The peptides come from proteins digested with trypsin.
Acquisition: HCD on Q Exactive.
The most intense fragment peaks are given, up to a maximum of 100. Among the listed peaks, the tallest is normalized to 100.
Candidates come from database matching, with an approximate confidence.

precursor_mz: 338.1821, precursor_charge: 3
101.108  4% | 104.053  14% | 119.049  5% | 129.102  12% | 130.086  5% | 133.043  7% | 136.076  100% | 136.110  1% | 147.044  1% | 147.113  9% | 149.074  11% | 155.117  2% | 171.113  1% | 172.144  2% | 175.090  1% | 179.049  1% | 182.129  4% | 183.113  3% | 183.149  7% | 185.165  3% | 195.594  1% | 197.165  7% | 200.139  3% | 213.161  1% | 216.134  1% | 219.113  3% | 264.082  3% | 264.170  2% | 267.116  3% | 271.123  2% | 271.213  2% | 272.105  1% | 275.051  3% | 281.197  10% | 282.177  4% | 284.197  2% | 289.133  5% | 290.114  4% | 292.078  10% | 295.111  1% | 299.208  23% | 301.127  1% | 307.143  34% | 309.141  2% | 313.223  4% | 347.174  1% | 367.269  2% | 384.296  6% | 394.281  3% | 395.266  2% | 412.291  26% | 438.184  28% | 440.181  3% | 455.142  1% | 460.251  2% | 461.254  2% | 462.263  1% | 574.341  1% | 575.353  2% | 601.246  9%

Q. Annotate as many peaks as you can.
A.
- y1, 147.11
- y2, 307.14
- y3, 438.18
- y4, 601.25
- y4²⁺, 301.13
- b2, 200.14
- b3, 299.21
- b4, 412.29
- b5, 575.35
- y1-H2O, 129.10
- y1-NH3, 130.09
- y2-H2O, 289.13
- y2-NH3, 290.11
- b2-H2O, 182.13
- b2-NH3, 183.11
- b3-H2O, 281.20
- b3-NH3, 282.18
- b4-H2O, 394.28
- b4-NH3, 395.27
- a1, 101.11
- a2, 172.14
- a3, 271.21
- a4, 384.30
- internal-AV, 171.11
- internal-VL-CO, 185.17
- internal-VL, 213.16
- internal-MC[+57.0215]-CO, 264.08
- internal-YM-CO, 267.12
- internal-AVL, 284.20
- internal-MC[+57.0215], 292.08
- internal-YM, 295.11
- internal-YMC[+57.0215], 455.14
- M immonium, 104.05
- C(cam) immonium, 133.04
- Y immonium, 136.08

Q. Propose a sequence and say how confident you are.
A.
1) KAVLYMC[+57.0215]K	99%

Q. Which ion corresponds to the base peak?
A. The peak at m/z 136.076 is assigned to Y immonium, which represents the immonium ion of tyrosine.